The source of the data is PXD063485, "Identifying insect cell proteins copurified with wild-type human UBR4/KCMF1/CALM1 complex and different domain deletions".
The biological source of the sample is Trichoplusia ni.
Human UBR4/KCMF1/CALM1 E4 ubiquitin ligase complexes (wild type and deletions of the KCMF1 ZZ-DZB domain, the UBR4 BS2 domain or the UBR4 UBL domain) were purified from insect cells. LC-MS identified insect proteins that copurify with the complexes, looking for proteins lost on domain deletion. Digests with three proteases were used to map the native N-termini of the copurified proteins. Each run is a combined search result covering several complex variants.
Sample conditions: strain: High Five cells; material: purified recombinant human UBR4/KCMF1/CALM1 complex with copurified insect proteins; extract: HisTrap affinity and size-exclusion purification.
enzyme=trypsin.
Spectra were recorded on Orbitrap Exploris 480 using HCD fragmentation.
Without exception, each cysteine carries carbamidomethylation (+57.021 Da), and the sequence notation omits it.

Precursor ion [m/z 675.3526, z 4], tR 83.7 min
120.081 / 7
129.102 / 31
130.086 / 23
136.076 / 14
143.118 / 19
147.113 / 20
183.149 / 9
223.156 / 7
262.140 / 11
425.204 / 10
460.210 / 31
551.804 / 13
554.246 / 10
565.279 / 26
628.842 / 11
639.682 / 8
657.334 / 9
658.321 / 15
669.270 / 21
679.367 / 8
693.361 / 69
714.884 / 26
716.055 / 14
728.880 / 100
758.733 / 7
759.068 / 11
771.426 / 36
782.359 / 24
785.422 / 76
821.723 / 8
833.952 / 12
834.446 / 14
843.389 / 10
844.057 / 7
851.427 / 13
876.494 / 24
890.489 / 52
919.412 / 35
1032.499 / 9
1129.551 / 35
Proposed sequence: AISREREFLPGEAIPIHIDEYDK
Conf.: 0.99
Mods: none
Error: +1.9 ppm
Explained intensity: 78%
Protein: Trafficking protein particle complex subunit 8 (LOC113496471, A0A7E5VT83)
Neutral mass: 2697.381 Da
Residues whose order the peaks leave open: A1-L9, P10-G11
Fragment ions: 120.081 immonium F; 129.102 y1-H2O; 130.086 y1-NH3; 136.076 immonium Y; 147.113 y1; 262.140 y2; 425.204 y3; 460.210 y7^2+; 551.804 b9^2+; 554.246 y4; 565.279 y9^2+; 628.842 b11^2+; 639.682 b17^3+; 657.334 y11^2+; 669.270 y5; 693.361 b12^2+; 728.880 b13^2+; 758.733 b20^3+; 759.068 b20^3+ M+1; 782.359 y6; 785.422 b14^2+; 833.952 b15^2+; 851.427 b22^3+; 890.489 b16^2+; 919.412 y7; 1032.499 y8; 1129.551 y9